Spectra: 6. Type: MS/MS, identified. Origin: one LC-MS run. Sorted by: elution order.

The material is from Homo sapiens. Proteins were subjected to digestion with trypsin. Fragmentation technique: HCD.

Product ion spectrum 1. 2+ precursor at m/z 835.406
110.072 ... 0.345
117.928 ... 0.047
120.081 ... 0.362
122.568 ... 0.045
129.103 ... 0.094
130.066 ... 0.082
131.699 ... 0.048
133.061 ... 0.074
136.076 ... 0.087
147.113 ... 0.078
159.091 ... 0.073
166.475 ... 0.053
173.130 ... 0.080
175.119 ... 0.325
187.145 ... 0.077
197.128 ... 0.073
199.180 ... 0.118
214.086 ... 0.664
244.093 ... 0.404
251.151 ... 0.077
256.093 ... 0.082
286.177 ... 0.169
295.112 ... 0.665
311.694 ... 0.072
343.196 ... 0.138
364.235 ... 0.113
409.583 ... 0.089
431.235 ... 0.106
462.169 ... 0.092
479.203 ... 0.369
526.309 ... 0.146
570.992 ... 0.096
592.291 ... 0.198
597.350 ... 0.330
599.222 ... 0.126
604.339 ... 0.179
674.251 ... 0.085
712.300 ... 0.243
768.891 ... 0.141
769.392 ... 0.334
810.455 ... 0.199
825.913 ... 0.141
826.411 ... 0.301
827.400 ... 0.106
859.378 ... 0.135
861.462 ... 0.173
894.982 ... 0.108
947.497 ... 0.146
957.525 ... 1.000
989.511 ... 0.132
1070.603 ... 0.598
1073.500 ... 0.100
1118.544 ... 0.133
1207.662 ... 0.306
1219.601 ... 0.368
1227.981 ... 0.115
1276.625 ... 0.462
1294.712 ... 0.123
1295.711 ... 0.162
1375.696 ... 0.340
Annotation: [(175.119, "y1"), (526.309, "y4"), (597.350, "y5"), (810.455, "y7"), (957.525, "y8"), (1070.603, "y9"), (1207.662, "y10"), (604.339, "y10 2+"), (1294.712, "y11"), (244.093, "b2"), (462.169, "b4"), (599.222, "b5"), (712.300, "b6"), (859.378, "b7"), (768.891, "y13-NH3 2+"), (825.913, "prec-H2O 2+"), (826.411, "prec-NH3 2+"), (251.151, "internal HL"), (110.072, "immonium H"), (120.081, "immonium F"), (769.392, "y13-NH3 2+ isotope"), (1295.711, "y11 isotope")]
Leading candidate: DQMSHLFNVAHTLR via the M+1 peak, probability 90%
Chemical formula: C72H113N23O21S

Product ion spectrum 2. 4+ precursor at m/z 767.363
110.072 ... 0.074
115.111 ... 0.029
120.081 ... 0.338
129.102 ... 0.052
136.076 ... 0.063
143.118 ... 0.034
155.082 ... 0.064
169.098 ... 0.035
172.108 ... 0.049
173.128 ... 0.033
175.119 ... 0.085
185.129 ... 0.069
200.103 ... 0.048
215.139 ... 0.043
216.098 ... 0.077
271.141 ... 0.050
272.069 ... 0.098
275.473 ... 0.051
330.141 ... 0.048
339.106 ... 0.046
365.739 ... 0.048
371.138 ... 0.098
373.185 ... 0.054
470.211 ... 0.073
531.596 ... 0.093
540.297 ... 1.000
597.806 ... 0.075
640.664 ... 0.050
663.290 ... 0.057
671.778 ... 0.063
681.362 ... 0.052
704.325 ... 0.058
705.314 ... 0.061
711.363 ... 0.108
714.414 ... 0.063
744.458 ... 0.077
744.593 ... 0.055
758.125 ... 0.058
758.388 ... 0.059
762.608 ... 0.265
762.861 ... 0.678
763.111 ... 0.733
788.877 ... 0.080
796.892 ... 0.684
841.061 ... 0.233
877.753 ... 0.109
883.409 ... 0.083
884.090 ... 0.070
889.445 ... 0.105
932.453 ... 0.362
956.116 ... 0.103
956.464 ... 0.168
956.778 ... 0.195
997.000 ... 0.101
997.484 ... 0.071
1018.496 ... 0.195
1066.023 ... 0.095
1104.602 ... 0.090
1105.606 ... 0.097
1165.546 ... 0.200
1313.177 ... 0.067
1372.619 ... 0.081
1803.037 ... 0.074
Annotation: [(175.119, "y1"), (540.297, "y8 2+"), (597.806, "y9 2+"), (796.892, "y12 2+"), (531.596, "y12 3+"), (997.000, "y16 2+"), (883.409, "y21 3+"), (956.116, "y23 3+"), (200.103, "b2"), (271.141, "b3"), (172.108, "a2"), (762.608, "prec-H2O 4+"), (762.861, "prec-NH3 4+"), (185.129, "internal AL"), (110.072, "immonium H"), (120.081, "immonium F"), (763.111, "prec-NH3 4+ isotope")]
Leading candidate: QAAFQMQMHESALPWDDHRPQVTWR via the M+1 peak, probability 90%
Chemical formula: C135H197N41O38S2

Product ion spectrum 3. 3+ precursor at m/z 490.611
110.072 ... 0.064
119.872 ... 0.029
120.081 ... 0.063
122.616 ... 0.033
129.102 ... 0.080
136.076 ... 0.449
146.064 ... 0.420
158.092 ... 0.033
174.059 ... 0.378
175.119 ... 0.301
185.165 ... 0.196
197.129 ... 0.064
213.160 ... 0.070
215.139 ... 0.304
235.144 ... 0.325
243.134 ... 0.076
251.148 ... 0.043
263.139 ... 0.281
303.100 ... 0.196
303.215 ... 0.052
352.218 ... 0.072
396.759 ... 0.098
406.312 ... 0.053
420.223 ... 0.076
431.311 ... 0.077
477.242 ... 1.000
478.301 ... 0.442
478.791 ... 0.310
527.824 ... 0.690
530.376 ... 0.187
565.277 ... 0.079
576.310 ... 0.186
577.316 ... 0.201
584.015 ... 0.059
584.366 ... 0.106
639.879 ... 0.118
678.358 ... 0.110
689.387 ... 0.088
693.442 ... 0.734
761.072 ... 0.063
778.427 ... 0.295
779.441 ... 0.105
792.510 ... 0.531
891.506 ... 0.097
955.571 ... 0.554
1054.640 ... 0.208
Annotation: [(175.119, "y1"), (303.215, "y2"), (431.311, "y3"), (530.376, "y4"), (693.442, "y5"), (792.510, "y6"), (396.759, "y6 2+"), (955.571, "y7"), (1054.640, "y8"), (527.824, "y8 2+"), (352.218, "y8 3+"), (584.366, "y9 2+"), (174.059, "b1"), (303.100, "b2"), (158.092, "y1-NH3"), (639.879, "y10-H2O 2+"), (146.064, "a1"), (185.165, "internal IV-CO"), (213.160, "internal IV"), (215.139, "internal EI-CO"), (235.144, "internal VY-CO"), (243.134, "internal EI"), (263.139, "internal VY"), (136.076, "immonium Y")]
Leading candidate: [Acetyl]-MEIVYVYVKKR, probability 99%
Chemical formula: C69H112N16O17S

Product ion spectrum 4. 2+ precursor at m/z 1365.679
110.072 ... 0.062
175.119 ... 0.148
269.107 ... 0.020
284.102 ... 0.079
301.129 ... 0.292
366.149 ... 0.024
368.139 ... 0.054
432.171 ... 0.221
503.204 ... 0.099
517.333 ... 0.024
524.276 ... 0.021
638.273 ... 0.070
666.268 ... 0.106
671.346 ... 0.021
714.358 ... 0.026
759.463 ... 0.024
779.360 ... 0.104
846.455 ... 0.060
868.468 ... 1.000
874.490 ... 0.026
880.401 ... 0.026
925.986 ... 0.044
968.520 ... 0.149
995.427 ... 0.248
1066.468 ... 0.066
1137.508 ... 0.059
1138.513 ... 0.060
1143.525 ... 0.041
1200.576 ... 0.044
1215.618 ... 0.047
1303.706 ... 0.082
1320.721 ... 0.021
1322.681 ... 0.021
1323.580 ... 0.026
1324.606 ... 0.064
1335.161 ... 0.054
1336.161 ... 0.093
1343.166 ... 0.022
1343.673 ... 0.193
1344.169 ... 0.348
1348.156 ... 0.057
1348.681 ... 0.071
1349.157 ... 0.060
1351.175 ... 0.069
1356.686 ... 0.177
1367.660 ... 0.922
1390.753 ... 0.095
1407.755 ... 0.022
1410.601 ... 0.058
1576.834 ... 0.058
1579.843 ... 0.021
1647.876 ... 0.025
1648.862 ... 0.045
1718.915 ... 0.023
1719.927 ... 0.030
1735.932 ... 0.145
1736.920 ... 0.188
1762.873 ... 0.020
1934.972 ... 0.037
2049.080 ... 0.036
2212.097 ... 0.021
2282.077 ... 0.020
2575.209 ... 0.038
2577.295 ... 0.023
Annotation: [(175.119, "y1"), (524.276, "y4"), (671.346, "y5"), (968.520, "y8"), (1320.721, "y11"), (1407.755, "y12"), (1735.932, "y15"), (868.468, "y15 2+"), (925.986, "y16 2+"), (1215.618, "y21 2+"), (301.129, "b2"), (432.171, "b3"), (503.204, "b4"), (666.268, "b5"), (779.360, "b6"), (880.401, "b7"), (995.427, "b8"), (1066.468, "b9"), (1137.508, "b10"), (1323.580, "b11"), (1410.601, "b12"), (1303.706, "y11-NH3"), (1390.753, "y12-NH3"), (1576.834, "y13-NH3"), (1647.876, "y14-NH3"), (1718.915, "y15-NH3"), (1934.972, "y17-NH3"), (638.273, "a5"), (1356.686, "prec-H2O 2+"), (269.107, "internal HM"), (366.149, "internal MAY"), (110.072, "immonium H"), (1138.513, "b10 isotope"), (1719.927, "y15-NH3 isotope")]
Leading candidate: YHMAYLTDAAWSPVRPTVFFTTR, probability 99%
Chemical formula: C128H184N32O33S

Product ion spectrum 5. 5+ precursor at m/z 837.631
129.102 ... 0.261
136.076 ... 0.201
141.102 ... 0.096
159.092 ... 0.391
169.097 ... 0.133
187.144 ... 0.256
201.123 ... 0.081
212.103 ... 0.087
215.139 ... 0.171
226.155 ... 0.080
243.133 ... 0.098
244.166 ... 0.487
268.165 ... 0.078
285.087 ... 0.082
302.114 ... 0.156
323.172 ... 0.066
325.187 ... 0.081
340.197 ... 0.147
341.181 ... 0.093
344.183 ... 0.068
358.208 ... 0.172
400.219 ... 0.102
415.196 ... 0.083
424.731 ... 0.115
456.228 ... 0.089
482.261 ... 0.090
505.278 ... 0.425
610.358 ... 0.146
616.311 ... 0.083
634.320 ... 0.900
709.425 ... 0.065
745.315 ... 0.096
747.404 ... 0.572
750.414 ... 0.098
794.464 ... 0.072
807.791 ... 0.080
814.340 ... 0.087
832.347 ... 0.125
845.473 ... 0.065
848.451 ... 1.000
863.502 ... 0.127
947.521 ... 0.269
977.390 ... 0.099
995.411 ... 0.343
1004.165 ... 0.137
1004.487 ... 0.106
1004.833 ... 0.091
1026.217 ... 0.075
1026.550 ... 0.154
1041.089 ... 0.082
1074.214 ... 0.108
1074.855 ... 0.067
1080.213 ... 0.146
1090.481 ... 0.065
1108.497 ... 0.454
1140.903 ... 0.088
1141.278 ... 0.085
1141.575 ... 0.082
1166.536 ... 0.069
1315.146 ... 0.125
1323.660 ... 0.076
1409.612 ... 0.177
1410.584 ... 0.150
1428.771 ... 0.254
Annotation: [(244.166, "y2"), (358.208, "y3"), (505.278, "y4"), (634.320, "y5"), (747.404, "y6"), (848.451, "y7"), (424.731, "y7 2+"), (947.521, "y8"), (1428.771, "y13"), (1026.217, "y27 3+"), (169.097, "b2"), (268.165, "b3"), (325.187, "b4"), (456.228, "b5"), (745.315, "b8"), (832.347, "b9"), (995.411, "b10"), (1108.497, "b11"), (1409.612, "b13"), (129.102, "y1-H2O"), (226.155, "y2-H2O"), (340.197, "y3-H2O"), (341.181, "y3-NH3"), (616.311, "y5-H2O"), (814.340, "b9-H2O"), (1090.481, "b11-H2O"), (141.102, "a2"), (187.144, "internal TL-CO"), (201.123, "internal VT"), (212.103, "internal NP"), (215.139, "internal TL"), (243.133, "internal LE"), (302.114, "internal WD"), (344.183, "internal TLE"), (400.219, "internal KPSS"), (415.196, "internal IWD"), (482.261, "internal PSSPL"), (136.076, "immonium Y"), (159.092, "immonium W"), (1026.550, "y27 3+ isotope")]
Leading candidate: APVGMSSDSYIWDLENPNKPELALKPSSPLVTLEFNPK, probability 90%
Chemical formula: C190H295N45O59S

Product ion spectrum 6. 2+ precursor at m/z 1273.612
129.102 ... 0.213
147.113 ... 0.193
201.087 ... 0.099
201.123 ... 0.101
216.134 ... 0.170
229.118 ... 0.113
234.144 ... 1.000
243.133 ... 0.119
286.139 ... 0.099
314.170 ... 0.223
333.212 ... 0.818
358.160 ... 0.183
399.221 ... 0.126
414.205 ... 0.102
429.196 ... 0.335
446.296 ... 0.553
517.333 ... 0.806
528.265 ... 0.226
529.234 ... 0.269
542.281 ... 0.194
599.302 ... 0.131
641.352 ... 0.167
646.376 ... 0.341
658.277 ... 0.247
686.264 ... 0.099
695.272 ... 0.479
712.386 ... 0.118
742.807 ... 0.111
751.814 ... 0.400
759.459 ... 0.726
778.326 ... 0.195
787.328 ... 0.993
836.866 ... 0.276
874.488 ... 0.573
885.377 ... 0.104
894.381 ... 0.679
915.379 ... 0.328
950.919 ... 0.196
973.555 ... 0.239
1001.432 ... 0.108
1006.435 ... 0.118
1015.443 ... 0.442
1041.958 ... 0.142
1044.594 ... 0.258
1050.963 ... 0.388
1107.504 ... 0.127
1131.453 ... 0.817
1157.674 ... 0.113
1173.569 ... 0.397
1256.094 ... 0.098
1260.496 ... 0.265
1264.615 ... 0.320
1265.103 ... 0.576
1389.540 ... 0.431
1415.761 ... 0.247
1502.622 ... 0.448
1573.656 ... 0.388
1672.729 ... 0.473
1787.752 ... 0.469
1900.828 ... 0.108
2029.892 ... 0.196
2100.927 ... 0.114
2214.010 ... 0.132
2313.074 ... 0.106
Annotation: [(147.113, "y1"), (234.144, "y2"), (333.212, "y3"), (446.296, "y4"), (517.333, "y5"), (646.376, "y6"), (759.459, "y7"), (874.488, "y8"), (973.555, "y9"), (1044.594, "y10"), (1157.674, "y11"), (1415.761, "y13"), (1173.569, "y21 2+"), (201.087, "b2"), (414.205, "b4"), (529.234, "b5"), (658.277, "b6"), (915.379, "b8"), (1131.453, "b10"), (1260.496, "b11"), (1389.540, "b12"), (695.272, "b12 2+"), (1502.622, "b13"), (751.814, "b13 2+"), (1573.656, "b14"), (1672.729, "b15"), (836.866, "b15 2+"), (1787.752, "b16"), (894.381, "b16 2+"), (1900.828, "b17"), (950.919, "b17 2+"), (2029.892, "b18"), (1015.443, "b18 2+"), (2100.927, "b19"), (1050.963, "b19 2+"), (2214.010, "b20"), (1107.504, "b20 2+"), (2313.074, "b21"), (129.102, "y1-H2O"), (216.134, "y2-H2O"), (686.264, "b12-H2O 2+"), (742.807, "b13-H2O 2+"), (778.326, "b14-H2O 2+"), (885.377, "b16-H2O 2+"), (1006.435, "b18-H2O 2+"), (1041.958, "b19-H2O 2+"), (1265.103, "prec-NH3 2+"), (201.123, "internal DL-CO"), (229.118, "internal DL"), (243.133, "internal EL"), (286.139, "internal AVD"), (314.170, "internal ELA"), (358.160, "internal DLE"), (399.221, "internal LAVD"), (429.196, "internal DLEA")]
Leading candidate: AEGRDEEQTDEELAVDLEALVSK, probability 99%
Chemical formula: C105H172N28O45